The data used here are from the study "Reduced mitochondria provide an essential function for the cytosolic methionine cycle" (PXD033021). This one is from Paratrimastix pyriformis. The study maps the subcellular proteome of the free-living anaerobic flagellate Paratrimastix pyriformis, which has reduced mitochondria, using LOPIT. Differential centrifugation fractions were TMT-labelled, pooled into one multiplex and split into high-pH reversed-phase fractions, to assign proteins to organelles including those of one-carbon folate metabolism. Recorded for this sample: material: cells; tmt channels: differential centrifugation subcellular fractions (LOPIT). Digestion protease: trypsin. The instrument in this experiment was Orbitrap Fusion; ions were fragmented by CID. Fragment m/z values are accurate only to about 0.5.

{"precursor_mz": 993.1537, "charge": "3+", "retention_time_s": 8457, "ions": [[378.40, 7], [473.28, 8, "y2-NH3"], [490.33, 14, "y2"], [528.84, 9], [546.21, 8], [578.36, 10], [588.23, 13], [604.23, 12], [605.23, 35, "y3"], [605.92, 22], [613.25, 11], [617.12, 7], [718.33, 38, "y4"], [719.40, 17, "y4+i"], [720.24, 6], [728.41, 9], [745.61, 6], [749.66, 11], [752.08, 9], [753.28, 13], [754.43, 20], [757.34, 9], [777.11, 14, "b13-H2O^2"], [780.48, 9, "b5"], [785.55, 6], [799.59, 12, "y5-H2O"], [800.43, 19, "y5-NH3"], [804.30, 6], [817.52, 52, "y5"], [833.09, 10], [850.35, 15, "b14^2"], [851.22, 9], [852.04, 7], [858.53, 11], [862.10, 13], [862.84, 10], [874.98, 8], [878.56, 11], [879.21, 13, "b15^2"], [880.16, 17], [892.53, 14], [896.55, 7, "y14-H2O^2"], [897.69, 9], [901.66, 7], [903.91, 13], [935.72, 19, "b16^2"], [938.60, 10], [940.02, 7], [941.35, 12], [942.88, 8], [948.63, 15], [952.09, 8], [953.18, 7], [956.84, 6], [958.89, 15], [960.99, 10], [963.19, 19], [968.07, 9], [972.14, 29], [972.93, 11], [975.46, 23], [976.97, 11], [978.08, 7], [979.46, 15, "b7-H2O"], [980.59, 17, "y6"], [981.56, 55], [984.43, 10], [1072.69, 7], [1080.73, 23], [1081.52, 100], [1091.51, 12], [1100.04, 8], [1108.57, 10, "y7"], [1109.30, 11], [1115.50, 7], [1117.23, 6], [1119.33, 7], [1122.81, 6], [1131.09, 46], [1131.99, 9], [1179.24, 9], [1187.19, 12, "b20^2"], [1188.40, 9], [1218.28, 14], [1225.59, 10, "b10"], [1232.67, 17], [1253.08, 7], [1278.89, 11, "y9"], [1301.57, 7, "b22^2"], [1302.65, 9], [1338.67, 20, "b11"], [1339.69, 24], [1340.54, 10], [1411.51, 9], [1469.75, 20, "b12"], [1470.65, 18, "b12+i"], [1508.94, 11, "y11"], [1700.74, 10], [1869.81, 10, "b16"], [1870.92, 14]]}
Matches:
- (+229.16)-SYGNEGC(+57.02)NGGLMTEGIQYVIDNK(+229.16) | almost certain, 99%
Chemical formula: C121[13C]8H203N31[15N]2O43S2 | Mass error: +1.0 ppm | Explained intensity: 31% | Protein's organism: Paratrimastix pyriformis | Residues whose order the peaks leave open: S1-E5, G6-G10, T13-E14